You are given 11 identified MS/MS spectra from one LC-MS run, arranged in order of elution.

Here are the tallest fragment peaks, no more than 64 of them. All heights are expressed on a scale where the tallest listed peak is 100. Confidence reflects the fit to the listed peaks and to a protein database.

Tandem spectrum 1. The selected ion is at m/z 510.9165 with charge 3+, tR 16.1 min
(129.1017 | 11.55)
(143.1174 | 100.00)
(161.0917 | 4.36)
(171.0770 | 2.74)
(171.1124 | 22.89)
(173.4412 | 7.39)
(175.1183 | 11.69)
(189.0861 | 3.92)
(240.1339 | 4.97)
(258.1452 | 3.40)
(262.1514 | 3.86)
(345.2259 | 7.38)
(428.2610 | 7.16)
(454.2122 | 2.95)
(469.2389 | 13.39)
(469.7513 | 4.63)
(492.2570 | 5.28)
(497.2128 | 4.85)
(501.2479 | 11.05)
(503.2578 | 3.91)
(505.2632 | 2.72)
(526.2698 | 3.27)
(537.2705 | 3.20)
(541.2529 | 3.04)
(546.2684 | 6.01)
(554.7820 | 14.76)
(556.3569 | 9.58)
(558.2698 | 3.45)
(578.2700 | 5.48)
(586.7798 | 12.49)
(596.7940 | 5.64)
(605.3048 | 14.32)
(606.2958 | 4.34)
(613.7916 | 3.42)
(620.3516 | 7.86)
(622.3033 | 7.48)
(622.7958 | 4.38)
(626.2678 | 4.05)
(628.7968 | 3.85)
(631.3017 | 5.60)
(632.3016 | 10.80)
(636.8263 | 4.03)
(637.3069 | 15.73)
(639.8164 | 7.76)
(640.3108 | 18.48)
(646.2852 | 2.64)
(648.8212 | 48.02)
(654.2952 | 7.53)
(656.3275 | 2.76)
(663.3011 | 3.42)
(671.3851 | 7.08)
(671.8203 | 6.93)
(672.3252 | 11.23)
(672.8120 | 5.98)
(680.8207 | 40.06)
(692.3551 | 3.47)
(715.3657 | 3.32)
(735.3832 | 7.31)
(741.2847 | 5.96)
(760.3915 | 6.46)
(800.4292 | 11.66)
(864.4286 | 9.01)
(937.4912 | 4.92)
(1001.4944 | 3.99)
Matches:
1) GLSTGNHEDKM(ox)GIR (confident)
Modified residues: oxidation on M11
Calculated monoisotopic mass: 1529.7256 Da
From protein: Acyl-CoA dehydrogenase, C-terminal domain protein (acdA, D5REL3)
Order taken from the database: G1-L2, G12-I13
Peak annotations:
- a2, 143.12
- y12-64^2, 648.82
- y12^2, 680.82
- b2, 171.11
- y11^2, 637.31
- y10-64^2, 554.78
- y11-64^2, 605.30
- y10^2, 586.78
- y1, 175.12
- y7-64, 800.43
- y12-18^2 iso1, 672.33
- y8^2, 501.25
- y5-64, 556.36
- y7, 864.43
- y5, 620.35
- y3, 345.23
- y6, 735.38
- y4-64, 428.26
- y6-64, 671.39
- y12-18^2, 671.82
- y10-17^2, 578.27
- y4, 492.26
- b3-18, 240.13
- y8-64, 937.49
- int(ST-28), 161.09
- y8, 1001.49
- int(ST), 189.09
- y11-17^2, 628.80
- y9^2, 558.27
- b3, 258.15
- y9-64^2, 526.27
- y12^3, 454.21
- int(ST-18), 171.08

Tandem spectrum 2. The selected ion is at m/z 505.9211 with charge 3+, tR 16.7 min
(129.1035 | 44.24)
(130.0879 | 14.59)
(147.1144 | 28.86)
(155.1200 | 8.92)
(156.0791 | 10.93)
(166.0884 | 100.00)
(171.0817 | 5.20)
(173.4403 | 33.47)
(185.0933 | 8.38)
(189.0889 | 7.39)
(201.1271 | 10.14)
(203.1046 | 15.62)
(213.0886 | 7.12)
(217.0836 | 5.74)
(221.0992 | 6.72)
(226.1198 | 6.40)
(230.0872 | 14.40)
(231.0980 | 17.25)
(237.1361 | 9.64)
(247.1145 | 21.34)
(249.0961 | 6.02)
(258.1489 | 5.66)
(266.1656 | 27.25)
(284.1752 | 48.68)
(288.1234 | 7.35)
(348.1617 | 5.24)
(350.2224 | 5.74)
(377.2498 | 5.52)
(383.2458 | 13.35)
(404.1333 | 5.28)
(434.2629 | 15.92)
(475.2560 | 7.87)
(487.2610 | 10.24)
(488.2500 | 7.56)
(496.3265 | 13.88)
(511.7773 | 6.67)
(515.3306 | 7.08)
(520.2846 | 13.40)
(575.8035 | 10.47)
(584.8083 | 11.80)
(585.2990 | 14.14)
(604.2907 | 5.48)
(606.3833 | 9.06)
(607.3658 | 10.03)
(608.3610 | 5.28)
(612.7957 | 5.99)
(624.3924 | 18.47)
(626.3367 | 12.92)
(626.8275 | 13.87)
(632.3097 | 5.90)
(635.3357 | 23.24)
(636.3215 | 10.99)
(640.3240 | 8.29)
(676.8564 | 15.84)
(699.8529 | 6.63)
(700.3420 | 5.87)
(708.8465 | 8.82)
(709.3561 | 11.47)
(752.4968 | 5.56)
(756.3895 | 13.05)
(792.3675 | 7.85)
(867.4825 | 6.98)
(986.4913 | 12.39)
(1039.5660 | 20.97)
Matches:
1) VM(ox)TEGDDKQLVHK (confident)
Modified residues: oxidation on M2
Calculated monoisotopic mass: 1514.7399 Da
From protein: Phosphoglucosamine mutase (glmM, Q8R6A7)
Order taken from the database: G5-D6
Peak annotations:
- y2, 284.18
- y1-18, 129.10
- y1, 147.11
- y2-18, 266.17
- y11^2, 635.34
- b2, 247.11
- y9, 1039.57
- y5, 624.39
- y7^2, 434.26
- y12-64^2, 676.86
- y1-17, 130.09
- y4, 496.33
- y11-17^2, 626.83
- y9^2, 520.28
- y3, 383.25
- y11-18^2, 626.34
- y10^2, 584.81
- y10-18^2, 575.80
- y5-17, 607.37
- y12^2, 708.85
- int(TEG), 288.12
- y9-17^2, 511.78
- y12-18^2, 699.85
- y12-17^2, 700.34
- int(LVH), 350.22
- y6, 752.50
- b3, 348.16

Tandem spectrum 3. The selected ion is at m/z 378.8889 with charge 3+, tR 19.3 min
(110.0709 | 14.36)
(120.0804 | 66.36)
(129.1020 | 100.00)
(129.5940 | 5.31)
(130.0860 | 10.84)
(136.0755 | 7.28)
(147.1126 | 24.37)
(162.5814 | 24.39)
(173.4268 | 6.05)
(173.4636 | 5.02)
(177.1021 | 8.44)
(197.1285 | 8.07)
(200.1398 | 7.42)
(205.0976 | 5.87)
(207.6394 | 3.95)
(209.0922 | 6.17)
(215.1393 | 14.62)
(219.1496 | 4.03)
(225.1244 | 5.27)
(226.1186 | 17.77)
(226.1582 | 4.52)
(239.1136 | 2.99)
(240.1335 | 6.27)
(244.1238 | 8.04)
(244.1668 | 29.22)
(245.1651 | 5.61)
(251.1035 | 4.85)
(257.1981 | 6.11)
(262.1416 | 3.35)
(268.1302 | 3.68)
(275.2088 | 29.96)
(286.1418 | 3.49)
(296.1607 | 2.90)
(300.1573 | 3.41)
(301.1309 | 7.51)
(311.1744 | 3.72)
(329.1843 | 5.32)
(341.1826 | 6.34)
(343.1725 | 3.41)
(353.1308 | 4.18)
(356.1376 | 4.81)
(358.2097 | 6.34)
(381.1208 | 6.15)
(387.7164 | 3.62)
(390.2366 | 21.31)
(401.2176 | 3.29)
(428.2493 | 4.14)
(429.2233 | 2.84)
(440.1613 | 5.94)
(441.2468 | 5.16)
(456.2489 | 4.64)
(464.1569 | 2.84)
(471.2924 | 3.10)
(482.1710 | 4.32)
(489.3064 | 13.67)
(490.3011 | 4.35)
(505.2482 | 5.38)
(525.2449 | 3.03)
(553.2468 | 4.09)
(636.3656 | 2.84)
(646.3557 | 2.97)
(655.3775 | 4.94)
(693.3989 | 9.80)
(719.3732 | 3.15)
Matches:
1) AKELGFVDKK (confident)
Modified residues: none
Calculated monoisotopic mass: 1133.6445 Da
From protein: ABC transporter, ATP-binding protein (oppF4, D5RBU9)
Order taken from the database: A1-K2
Peak annotations:
- y1-18, 129.10
- imm(F), 120.08
- y2, 275.21
- y1, 147.11
- y3, 390.24
- y4, 489.31
- y1-17, 130.09
- y6, 693.40
- b2, 200.14
- y2-18, 257.20
- b3, 329.18
- y2-17^2, 129.59
- int(KELG), 428.25
- b3-18, 311.17
- int(ELG), 300.16
- y4-18, 471.29
- b6, 646.36
- y5, 636.37

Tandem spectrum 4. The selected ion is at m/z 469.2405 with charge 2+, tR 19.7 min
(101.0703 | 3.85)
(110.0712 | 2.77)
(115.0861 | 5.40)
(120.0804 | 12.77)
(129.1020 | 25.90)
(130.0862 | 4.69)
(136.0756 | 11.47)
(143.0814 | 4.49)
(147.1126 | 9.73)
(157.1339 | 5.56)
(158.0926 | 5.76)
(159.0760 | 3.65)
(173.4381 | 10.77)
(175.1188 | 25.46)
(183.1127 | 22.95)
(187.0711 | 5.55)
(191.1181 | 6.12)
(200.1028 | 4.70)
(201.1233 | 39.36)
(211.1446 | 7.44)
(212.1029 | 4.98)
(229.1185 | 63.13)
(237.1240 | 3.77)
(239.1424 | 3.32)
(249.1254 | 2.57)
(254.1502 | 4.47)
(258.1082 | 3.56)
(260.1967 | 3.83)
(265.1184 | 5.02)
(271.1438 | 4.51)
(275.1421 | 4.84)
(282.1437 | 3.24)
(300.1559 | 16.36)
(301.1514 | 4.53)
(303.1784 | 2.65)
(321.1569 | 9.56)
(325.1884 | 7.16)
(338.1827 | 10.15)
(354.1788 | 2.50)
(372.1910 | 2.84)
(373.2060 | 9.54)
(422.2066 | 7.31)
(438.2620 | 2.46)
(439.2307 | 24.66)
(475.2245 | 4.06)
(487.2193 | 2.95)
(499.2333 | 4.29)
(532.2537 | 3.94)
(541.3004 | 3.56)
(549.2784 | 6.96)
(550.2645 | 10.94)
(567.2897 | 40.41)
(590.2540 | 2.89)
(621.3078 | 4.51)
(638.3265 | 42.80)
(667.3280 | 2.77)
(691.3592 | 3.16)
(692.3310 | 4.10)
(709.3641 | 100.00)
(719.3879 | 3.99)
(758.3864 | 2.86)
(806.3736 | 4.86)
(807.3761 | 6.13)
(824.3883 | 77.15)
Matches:
1) LDAAQTYR (confident)
Modified residues: none
Calculated monoisotopic mass: 936.4665 Da
From protein: ABC transporter, substrate-binding protein, family 5 (oppA3, D5RBV3)
Order taken from the database: none
Peak annotations:
- y6, 709.36
- y7, 824.39
- b2, 229.12
- y5, 638.33
- y4, 567.29
- a2, 201.12
- y1, 175.12
- y3, 439.23
- b3, 300.16
- imm(Y), 136.08
- y4-17, 550.26
- y2, 338.18
- y2-17, 321.16
- y3-17, 422.21
- y4-18, 549.28
- y1-17, 158.09
- int(DA), 187.07
- int(AA-28), 115.09
- int(TY), 265.12
- y7-18, 806.37
- y4-18^2, 275.14
- int(AQ), 200.10
- int(AQT), 301.15
- int(AA), 143.08
- y6-17, 692.33
- imm(Q), 101.07
- int(TY-28), 237.12
- int(DA-28), 159.08
- int(DAA), 258.11
- b3-18, 282.14
- y6-18, 691.36
- int(AAQT), 372.19

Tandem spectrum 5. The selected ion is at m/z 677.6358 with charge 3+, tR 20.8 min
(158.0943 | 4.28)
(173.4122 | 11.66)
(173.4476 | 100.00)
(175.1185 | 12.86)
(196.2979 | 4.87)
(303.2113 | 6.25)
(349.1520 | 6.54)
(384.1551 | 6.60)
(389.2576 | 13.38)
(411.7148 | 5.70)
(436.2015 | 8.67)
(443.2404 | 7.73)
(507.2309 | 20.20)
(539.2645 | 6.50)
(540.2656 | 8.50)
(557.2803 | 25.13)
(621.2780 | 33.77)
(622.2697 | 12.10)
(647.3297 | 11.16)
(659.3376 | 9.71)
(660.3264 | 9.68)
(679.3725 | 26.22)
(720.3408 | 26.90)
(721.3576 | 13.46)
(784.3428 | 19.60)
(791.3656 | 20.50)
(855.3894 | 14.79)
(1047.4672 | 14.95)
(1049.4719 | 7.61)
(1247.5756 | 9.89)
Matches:
1) KFIEEGNNDEAYNAM(ox)NR (confident)
Modified residues: oxidation on M15
Calculated monoisotopic mass: 2029.8800 Da
From protein: Iron permease FTR1 family (HMPREF0397_0431, D5RB46)
Order taken from the database: K1-I3, G6-D9, M15-N16
Peak annotations:
- y5, 621.28
- y6-64, 720.34
- y5-64, 557.28
- y4, 507.23
- y6, 784.34
- b9, 1047.47
- y7, 855.39
- b3, 389.26
- y1, 175.12
- b5, 647.33
- b11, 1247.58
- y3, 436.20
- y4-64, 443.24
- y6-17^2, 384.16
- int(AYN), 349.15
- y1-17, 158.09

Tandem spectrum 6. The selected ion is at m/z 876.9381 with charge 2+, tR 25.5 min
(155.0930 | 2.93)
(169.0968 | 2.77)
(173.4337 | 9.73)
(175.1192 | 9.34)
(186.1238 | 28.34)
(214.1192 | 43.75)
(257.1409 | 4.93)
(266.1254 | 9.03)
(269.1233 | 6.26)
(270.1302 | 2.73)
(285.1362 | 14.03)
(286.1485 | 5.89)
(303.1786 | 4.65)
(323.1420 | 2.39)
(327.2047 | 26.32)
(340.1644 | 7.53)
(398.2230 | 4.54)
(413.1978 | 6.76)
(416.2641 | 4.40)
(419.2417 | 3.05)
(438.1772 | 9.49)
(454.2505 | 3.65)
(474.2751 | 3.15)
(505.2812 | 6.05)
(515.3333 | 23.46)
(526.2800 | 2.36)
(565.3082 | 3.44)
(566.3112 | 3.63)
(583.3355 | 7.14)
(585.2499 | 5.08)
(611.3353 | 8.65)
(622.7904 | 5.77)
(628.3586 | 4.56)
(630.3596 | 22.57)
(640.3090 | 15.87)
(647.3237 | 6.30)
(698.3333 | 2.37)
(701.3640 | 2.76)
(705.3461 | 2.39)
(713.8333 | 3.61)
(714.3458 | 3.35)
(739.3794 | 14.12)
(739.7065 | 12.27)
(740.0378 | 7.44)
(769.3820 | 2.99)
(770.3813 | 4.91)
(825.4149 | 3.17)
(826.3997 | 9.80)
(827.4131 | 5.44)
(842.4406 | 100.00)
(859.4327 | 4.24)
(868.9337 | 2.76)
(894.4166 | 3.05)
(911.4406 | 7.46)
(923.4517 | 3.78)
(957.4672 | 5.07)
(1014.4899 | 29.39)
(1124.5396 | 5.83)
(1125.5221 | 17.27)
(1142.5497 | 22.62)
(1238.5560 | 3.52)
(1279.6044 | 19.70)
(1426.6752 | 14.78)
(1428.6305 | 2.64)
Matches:
1) NVIFHQGDPDDVIQR (confident)
Modified residues: none
Calculated monoisotopic mass: 1751.8591 Da
From protein: Cytidylyltransferase (spsF, D5RFG0)
Order taken from the database: N1-V2, P9-D10
Peak annotations:
- y7, 842.44
- b2, 214.12
- y9, 1014.49
- a2, 186.12
- b3, 327.20
- y4, 515.33
- y10, 1142.55
- y5, 630.36
- y11, 1279.60
- y10-17, 1125.52
- y11^2, 640.31
- y12, 1426.68
- int(FH), 285.14
- int(HQGD), 438.18
- y1, 175.12
- int(HQ), 266.13
- b5, 611.34
- b8, 911.44
- a5, 583.34
- int(FHQ), 413.20
- y2-17, 286.15
- y10-18, 1124.54
- y8, 957.47
- int(FH-28), 257.14
- y13^2, 770.38
- y2, 303.18
- int(IFH), 398.22
- y3, 416.26
- y12^2, 713.83
- b11, 1238.56
- y7-17, 825.41
- b4, 474.28
- b8-17, 894.42
- int(IFHQ), 526.28

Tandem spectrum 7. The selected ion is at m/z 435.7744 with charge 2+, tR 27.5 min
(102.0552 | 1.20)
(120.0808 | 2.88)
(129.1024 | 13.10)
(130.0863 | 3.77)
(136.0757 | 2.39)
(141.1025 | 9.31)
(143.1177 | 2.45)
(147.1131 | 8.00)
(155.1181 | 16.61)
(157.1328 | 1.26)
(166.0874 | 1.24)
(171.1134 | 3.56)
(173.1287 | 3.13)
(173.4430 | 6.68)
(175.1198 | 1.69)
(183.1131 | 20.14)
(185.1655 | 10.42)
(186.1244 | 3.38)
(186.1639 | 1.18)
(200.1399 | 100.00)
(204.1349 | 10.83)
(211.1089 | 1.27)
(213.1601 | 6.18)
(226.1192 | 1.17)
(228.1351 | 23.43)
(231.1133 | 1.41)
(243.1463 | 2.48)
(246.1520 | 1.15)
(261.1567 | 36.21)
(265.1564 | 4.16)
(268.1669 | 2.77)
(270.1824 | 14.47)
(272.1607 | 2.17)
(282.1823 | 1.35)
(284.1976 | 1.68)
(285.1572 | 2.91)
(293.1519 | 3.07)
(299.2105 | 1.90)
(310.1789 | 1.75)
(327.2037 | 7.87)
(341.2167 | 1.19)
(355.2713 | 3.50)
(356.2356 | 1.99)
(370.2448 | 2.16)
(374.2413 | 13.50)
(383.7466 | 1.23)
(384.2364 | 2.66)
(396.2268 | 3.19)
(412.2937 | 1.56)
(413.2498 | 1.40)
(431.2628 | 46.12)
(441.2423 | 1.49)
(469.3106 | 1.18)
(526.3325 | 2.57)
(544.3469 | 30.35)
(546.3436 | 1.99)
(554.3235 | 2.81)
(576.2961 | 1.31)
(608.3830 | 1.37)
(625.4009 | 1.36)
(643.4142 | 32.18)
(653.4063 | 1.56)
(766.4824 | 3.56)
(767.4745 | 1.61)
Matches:
1) NIVIGLGGK (confident)
Modified residues: none
Calculated monoisotopic mass: 869.5335 Da
From protein: Formate--tetrahydrofolate ligase (fhs, Q8RHF4)
Order taken from the database: N1-I2
Peak annotations:
- a2, 200.14
- y5, 431.26
- y3, 261.16
- y7, 643.41
- y6, 544.35
- b2, 228.14
- int(VIG), 270.18
- y4, 374.24
- y1-18, 129.10
- y2, 204.13
- int(IV-28), 185.17
- y1, 147.11
- b3, 327.20
- int(IV), 213.16
- y1-17, 130.09
- int(IG), 171.11
- y2-18, 186.12
- int(GLGG), 285.16
- y3-18, 243.15
- int(IG-28), 143.12
- y8-17^2, 370.24
- a3, 299.21
- b3-17, 310.18
- int(IGL), 284.20
- b2-17, 211.11
- int(IGLG), 341.22

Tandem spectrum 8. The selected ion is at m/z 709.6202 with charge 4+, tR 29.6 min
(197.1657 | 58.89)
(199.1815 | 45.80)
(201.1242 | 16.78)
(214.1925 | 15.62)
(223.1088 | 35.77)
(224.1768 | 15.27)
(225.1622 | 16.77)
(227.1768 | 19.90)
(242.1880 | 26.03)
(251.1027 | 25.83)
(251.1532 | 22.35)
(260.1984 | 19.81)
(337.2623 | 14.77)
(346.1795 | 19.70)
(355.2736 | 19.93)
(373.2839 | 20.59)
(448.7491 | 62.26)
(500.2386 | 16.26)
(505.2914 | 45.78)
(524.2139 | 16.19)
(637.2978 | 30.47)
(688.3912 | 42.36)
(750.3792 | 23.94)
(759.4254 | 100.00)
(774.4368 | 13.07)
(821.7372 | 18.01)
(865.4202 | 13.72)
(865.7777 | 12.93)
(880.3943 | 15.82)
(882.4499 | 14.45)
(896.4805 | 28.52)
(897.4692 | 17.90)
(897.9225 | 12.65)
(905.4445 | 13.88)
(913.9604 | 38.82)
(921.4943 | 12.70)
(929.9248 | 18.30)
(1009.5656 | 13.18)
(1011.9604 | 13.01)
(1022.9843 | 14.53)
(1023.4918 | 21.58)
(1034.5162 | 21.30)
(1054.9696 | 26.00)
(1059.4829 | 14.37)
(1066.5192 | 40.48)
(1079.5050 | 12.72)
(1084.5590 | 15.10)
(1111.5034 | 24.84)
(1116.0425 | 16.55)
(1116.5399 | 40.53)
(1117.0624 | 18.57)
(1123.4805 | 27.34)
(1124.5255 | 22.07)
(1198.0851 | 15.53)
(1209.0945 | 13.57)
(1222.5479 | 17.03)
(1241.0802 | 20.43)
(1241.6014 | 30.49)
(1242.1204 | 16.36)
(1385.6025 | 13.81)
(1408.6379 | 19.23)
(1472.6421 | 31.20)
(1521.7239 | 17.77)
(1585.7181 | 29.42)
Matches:
1) KIISYVSEDRPM(ox)YIDIHAAEDLIK (fairly confident)
Modified residues: oxidation on M12
Calculated monoisotopic mass: 2834.4524 Da
From protein: Histidine ammonia-lyase 1 (hutH1, Q8RFC2)
Order taken from the database: K1-I2, S4-Y5, E8-D15, A19-D21, I23-K24
Peak annotations:
- y7, 759.43
- y8^2, 448.75
- int(II-28), 199.18
- y9^2, 505.29
- y6, 688.39
- y19^2 iso1, 1116.54
- y18^2, 1066.52
- b15^2, 913.96
- int(SY-28), 223.11
- y8, 896.48
- b2, 242.19
- int(SY), 251.10
- int(IH), 251.15
- y17^2 iso1, 1023.49
- y3, 373.28
- y21^2, 1241.08
- b3, 355.27
- int(II), 227.18
- y2, 260.20
- b21^3, 821.74
- int(IS), 201.12
- b2-17, 225.16
- y19^2, 1116.04
- a2, 214.19
- b2-18, 224.18
- b3-18, 337.26
- y17^2, 1022.98
- b15-17^2, 905.44
- y22^3, 865.42
- y9, 1009.57
- b7-17, 774.44

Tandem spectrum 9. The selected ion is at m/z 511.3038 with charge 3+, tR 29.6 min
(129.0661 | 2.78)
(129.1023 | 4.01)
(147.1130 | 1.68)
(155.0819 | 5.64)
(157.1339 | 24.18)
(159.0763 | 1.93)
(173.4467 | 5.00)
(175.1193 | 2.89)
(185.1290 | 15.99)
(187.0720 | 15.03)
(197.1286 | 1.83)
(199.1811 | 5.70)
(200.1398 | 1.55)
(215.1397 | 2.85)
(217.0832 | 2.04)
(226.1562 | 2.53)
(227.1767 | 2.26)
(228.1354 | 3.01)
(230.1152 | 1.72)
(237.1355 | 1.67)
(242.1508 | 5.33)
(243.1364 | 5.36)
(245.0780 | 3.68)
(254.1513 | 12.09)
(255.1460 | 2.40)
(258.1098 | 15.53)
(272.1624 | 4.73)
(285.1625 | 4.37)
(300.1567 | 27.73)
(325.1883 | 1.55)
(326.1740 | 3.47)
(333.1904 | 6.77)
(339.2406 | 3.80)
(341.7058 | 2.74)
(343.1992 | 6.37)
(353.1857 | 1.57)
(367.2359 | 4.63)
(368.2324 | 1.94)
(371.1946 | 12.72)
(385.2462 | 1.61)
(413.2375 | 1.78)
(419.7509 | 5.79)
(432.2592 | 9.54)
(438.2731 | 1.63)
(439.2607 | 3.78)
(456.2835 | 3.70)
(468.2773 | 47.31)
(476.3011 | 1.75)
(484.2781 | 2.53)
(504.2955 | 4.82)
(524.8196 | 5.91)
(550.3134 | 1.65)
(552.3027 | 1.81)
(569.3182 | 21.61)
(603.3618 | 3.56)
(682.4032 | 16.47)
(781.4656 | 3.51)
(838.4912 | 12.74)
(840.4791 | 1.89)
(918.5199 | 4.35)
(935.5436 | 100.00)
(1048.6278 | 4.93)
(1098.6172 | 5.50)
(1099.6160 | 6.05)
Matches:
1) IAGELLPGVIHVSAR (confident)
Modified residues: none
Calculated monoisotopic mass: 1530.8882 Da
From protein: Pyruvate synthase (nifJ, D5RDA3)
Order taken from the database: I1-A2, S13-A14
Peak annotations:
- y9, 935.54
- y9^2, 468.28
- int(GEL), 300.16
- a2, 157.13
- y5, 569.32
- y6, 682.40
- b2, 185.13
- int(AGE), 258.11
- int(GE), 187.07
- y8, 838.49
- b4, 371.19
- int(PGV), 254.15
- y4, 432.26
- y3, 333.19
- a4, 343.20
- y10^2, 524.82
- y8^2, 419.75
- int(LL-28), 199.18
- int(PG), 155.08
- int(EL), 243.14
- b3, 242.15
- y10, 1048.63
- int(PGVIH), 504.30
- int(LPGV), 367.24
- y5^2, 285.16
- y9-17, 918.52
- a5, 456.28
- int(PGVIHV), 603.36
- y7, 781.47
- y1, 175.12
- int(EL-28), 215.14
- int(AG), 129.07
- y6^2, 341.71
- b5, 484.28
- int(LL), 227.18
- int(SA), 159.08
- int(HV), 237.14
- b4-18, 353.19

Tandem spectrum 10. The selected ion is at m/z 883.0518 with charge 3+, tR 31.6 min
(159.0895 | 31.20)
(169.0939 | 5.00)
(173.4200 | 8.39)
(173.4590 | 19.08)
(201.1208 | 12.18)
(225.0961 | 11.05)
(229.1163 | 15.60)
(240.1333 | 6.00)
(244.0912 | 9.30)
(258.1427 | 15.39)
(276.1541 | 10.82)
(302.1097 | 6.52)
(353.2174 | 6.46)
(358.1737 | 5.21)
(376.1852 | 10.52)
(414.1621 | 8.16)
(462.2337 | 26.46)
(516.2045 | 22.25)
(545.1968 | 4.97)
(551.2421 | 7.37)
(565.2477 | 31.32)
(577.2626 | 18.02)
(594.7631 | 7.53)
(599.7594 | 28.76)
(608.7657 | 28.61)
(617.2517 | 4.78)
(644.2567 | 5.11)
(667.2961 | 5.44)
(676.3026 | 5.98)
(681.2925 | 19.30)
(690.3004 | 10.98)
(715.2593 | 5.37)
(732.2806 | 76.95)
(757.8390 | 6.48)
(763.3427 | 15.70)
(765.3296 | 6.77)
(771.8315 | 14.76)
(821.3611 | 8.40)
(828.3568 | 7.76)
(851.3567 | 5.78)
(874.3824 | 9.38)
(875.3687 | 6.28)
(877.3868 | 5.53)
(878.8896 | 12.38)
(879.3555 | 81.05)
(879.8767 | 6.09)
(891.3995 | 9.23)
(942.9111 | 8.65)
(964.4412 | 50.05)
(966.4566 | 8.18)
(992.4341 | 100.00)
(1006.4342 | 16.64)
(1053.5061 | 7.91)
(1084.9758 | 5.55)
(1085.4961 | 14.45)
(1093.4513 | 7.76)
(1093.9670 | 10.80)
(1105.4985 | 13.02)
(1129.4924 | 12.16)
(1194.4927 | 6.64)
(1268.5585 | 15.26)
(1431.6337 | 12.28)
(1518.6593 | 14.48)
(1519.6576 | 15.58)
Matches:
1) RDEDTDFIHSYYVDQWDWEK (confident)
Modified residues: none
Calculated monoisotopic mass: 2646.1299 Da
From protein: Aspartate--ammonia ligase (asnA, P58824)
Order taken from the database: R1-D4, E19-K20
Peak annotations:
- b8, 992.43
- b7, 879.36
- b6, 732.28
- a8, 964.44
- b9^2, 565.25
- imm(W), 159.09
- b10-18^2, 599.76
- b10^2, 608.77
- y3, 462.23
- b4, 516.20
- b11-18^2, 681.29
- y4, 577.26
- y7, 1006.43
- y5, 763.34
- y11 iso1, 1519.66
- y2-18, 258.14
- y9, 1268.56
- b12^2, 771.83
- y11, 1518.66
- y8, 1105.50
- b14^2, 878.89
- y10, 1431.63
- b9, 1129.49
- b11^2, 690.30
- y2, 276.15
- int(DFI), 376.19
- y6-17, 874.38
- int(DQ), 244.09
- y6, 891.40
- b15^2, 942.91
- b13^2, 821.36
- y12^2, 828.36
- b17^2, 1093.45
- a7, 851.36
- parent-17^3, 877.39
- b6-17, 715.26
- int(DQWD), 545.20
- b5, 617.25

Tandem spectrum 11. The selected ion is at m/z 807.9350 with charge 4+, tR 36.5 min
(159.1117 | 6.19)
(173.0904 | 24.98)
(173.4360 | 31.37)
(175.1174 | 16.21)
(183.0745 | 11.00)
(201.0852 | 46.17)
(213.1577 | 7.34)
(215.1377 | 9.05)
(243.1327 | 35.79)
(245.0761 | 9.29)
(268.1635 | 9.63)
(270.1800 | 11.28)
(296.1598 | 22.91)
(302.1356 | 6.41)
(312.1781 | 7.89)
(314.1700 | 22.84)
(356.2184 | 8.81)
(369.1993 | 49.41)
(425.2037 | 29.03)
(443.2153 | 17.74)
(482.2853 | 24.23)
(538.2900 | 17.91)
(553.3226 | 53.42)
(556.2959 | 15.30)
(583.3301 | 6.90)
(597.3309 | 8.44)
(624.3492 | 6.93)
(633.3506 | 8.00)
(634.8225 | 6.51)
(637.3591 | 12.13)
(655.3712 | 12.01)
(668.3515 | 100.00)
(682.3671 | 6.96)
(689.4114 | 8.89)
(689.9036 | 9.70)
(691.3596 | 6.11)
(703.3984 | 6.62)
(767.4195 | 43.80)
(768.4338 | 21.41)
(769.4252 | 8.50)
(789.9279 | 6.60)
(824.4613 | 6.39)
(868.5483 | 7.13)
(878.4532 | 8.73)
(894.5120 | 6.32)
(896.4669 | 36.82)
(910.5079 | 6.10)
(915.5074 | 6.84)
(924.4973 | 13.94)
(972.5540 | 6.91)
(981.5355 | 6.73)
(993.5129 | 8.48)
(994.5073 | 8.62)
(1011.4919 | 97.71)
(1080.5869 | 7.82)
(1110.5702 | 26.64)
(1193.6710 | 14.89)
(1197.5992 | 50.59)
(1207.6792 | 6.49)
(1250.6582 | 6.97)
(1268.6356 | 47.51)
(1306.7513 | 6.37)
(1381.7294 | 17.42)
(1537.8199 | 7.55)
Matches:
1) EALELVISHLTDKEIGVIASVDEVDAIGHR (confident)
Modified residues: none
Calculated monoisotopic mass: 3227.7038 Da
From protein: Acetate kinase (ackA, Q8RED7)
Order taken from the database: E1-A2, I7-E14, G16-V17
Peak annotations:
- y6, 668.35
- y9, 1011.49
- y5, 553.32
- y11, 1197.60
- y3, 369.20
- y12, 1268.64
- b2, 201.09
- y7, 767.42
- y8, 896.47
- int(LE), 243.13
- b4-18, 425.20
- y10, 1110.57
- a2, 173.09
- y4, 482.29
- b3-18, 296.16
- b3, 314.17
- b5-18, 538.29
- b4, 443.22
- y13, 1381.73
- y1, 175.12
- b5, 556.30
- b17^2, 924.50
- b6-18, 637.36
- b6, 655.37
- int(IGV), 270.18
- b2-18, 183.07
- int(DE), 245.08
- int(LEL), 356.22
- y8-18, 878.45
- y2, 312.18
- y15, 1537.82
- b18-17^2, 972.55
- b17-18^2, 915.51
- b14^2, 789.93
- y12^2, 634.82
- int(SVD), 302.14
- y13^2, 691.36

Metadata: Sample: Fusobacterium nucleatum subsp. nucleatum ATCC 23726. Conditions of this sample: strain: ATCC 23726. The digesting enzyme was trypsin. Precursors were fragmented using HCD; instrument: Orbitrap Fusion.